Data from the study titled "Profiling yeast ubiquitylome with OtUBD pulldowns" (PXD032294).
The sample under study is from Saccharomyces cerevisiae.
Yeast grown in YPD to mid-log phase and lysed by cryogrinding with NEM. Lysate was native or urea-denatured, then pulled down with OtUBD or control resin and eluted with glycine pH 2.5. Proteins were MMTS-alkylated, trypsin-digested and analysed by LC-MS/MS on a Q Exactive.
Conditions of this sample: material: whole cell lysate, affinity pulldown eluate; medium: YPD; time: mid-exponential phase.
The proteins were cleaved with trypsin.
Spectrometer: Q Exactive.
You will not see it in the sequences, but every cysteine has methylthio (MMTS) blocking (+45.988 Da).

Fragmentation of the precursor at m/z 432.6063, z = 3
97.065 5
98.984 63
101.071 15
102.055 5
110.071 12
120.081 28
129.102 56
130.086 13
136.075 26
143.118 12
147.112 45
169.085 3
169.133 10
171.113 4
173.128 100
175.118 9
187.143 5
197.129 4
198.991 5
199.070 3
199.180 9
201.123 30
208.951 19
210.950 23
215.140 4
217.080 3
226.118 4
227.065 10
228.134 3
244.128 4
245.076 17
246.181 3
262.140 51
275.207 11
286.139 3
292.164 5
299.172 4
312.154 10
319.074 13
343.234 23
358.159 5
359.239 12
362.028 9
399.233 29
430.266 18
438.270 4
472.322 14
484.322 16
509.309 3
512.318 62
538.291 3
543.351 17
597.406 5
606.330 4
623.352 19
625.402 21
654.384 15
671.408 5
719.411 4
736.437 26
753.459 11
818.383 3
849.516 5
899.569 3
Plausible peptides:
- RLELLQLSPVK | 0.99
Modifications: none
Theoretical neutral mass: 1294.7973 Da
Intensity explained: 40%
Protein match: Structural maintenance of chromosomes protein 4 (SMC4, Q12267)
Location: 121-131
Residues whose order the peaks leave open: R1-E3
Annotated peaks: Q immonium = 101.071, E immonium = 102.055, y1-H2O = 129.102, y1-NH3 = 130.086, y1 = 147.112, y2 = 246.181, y3 = 343.234, b3 = 399.233, y4 = 430.266, a4 = 484.322, b4 = 512.318, y5 = 543.351, a5 = 597.406, b5 = 625.402, y6-NH3 = 654.384, y6 = 671.408, b6-NH3 = 736.437, b6 = 753.459, b7-NH3 = 849.516